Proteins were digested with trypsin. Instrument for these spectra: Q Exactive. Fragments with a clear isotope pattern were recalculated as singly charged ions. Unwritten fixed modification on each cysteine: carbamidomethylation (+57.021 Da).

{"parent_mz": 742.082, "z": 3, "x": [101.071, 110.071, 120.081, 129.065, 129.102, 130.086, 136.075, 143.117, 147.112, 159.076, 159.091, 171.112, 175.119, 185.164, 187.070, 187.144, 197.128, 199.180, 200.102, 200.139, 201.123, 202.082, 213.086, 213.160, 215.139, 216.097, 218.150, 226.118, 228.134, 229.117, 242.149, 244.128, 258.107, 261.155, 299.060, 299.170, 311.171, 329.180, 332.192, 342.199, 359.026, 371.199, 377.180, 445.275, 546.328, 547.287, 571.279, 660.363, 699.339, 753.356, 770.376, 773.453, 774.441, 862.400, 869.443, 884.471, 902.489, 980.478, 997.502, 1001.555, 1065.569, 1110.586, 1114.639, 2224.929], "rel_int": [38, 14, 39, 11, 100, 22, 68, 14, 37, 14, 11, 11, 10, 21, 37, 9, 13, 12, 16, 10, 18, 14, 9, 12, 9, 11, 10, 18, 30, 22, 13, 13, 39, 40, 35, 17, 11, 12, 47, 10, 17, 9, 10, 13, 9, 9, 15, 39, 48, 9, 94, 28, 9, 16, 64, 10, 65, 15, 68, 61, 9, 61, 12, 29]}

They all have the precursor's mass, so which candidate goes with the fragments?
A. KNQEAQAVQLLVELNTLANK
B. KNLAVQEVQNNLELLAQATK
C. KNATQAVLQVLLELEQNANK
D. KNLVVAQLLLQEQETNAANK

KNQEAQAVQLLVELNTLANK (A). b and y ions matched to peaks: 17 for A, 1 for B, 3 for C and 3 for D.

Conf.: 99%
Fragment annotation: {"101.071": "immonium Q", "129.102": "y(1)-H2O", "130.086": "y(1)-NH3", "143.117": "int AV-CO", "147.112": "y(1)", "171.112": "int AV", "185.164": "int LV-CO", "187.144": "int TL-CO", "197.128": "int TL-H2O", "200.102": "int AQ", "200.139": "int VQ-CO", "201.123": "int VE-CO", "213.160": "int LV", "215.139": "int TL", "216.097": "int NT", "226.118": "b(2)-NH3", "228.134": "int VQ", "229.117": "int VE", "242.149": "int QL", "244.128": "y(2)-NH3", "258.107": "int QE", "261.155": "y(2)", "299.170": "int QAV", "311.171": "int LNT-H2O", "329.180": "int LNT", "332.192": "y(3)", "342.199": "int LVE", "371.199": "b(3)", "377.180": "b(7)-NH3(2+)", "445.275": "y(4)", "546.328": "y(5)", "547.287": "b(10)-NH3(2+)", "571.279": "b(5)", "660.363": "y(6)", "699.339": "b(6)", "753.356": "b(7)-NH3", "770.376": "b(7)", "773.453": "y(7)", "869.443": "b(8)", "884.471": "y(8)-H2O", "902.489": "y(8)", "980.478": "b(9)-NH3", "997.502": "b(9)", "1001.555": "y(9)", "1110.586": "b(10)", "1114.639": "y(10)"}